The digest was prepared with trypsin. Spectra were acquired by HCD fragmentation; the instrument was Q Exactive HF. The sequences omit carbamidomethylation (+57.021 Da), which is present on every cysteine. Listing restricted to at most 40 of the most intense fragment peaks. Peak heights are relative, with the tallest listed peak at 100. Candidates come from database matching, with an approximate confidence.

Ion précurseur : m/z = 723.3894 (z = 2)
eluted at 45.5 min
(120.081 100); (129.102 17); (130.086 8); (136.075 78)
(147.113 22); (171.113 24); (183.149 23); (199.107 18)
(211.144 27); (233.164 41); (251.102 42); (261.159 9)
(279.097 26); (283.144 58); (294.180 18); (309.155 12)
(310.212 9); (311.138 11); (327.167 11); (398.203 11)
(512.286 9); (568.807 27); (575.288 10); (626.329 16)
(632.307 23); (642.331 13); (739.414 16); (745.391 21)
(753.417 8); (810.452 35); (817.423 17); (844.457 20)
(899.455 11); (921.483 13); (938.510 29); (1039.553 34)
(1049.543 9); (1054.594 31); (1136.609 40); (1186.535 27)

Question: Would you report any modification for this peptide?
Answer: No, none.

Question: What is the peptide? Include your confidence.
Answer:
#1 DYLPLVLGPEAMK, 99%

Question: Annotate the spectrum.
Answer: immonium Y (136.075), a2 (251.102), y10 (1054.594), b2 (279.097), y6 (632.307), y1 (147.113), y7 (745.391), y8 (844.457), y1-H2O (129.102), y5 (575.288), internal PLV (310.212), y1-NH3 (130.086)